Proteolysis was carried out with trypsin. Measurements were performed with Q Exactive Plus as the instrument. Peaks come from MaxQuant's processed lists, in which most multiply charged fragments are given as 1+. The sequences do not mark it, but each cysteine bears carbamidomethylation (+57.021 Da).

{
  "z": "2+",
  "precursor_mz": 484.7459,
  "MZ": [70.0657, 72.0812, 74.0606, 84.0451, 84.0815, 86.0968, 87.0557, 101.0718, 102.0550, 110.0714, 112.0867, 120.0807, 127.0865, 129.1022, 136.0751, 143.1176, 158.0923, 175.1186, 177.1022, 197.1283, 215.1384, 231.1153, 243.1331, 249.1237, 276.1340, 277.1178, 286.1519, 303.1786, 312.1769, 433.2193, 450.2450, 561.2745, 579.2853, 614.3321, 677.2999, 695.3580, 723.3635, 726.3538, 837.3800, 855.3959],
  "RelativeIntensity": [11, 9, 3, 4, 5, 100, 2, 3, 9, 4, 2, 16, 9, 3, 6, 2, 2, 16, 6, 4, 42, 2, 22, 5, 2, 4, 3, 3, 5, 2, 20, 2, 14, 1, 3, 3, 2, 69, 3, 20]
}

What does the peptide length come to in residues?
Its length is 7 residues.

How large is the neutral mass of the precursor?
Subtract 1.00728 from the m/z and multiply the result by 2: 967.477 Da.

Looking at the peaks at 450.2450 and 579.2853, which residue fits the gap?
Observed difference: 129.0403. Matching residue: glutamate (E). Residue mass: 129.0426.

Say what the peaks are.
- y1+ +R, 175.1186
- y2+ +Q, 303.1786
- y3+ +F, 450.2450
- y4+ +E, 579.2853
- y5+ +F, 726.3538
- y6+ +E, 855.3959
- b2+ +LE, 243.1331
- y1-NH3+, 158.0923
- y2-NH3+, 286.1519
- y3-NH3+, 433.2193
- y4-H2O+, 561.2745
- y6-H2O+, 837.3800
- a2+, 215.1384
- internal EF-CO, 249.1237
- internal FQ, 276.1340
- internal EF, 277.1178
- E-H2O immonium, 84.0451
- L/I immonium, 86.0968
- Q immonium, 101.0718
- E immonium, 102.0550
- R-NH3 immonium, 112.0867
- F immonium, 120.0807

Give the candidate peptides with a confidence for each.
- LEFEFQR - confident

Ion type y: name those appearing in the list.
y1, y2, y3, y4, y5 and y6.

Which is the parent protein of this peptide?
Cell division protein ZapE (zapE, Q9HVX7), residues 338 to 344.

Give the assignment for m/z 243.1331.
You are looking at b2+ at m/z 243.1331, which corresponds to the first 2 residues (LE), charge 1+.

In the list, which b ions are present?
b2.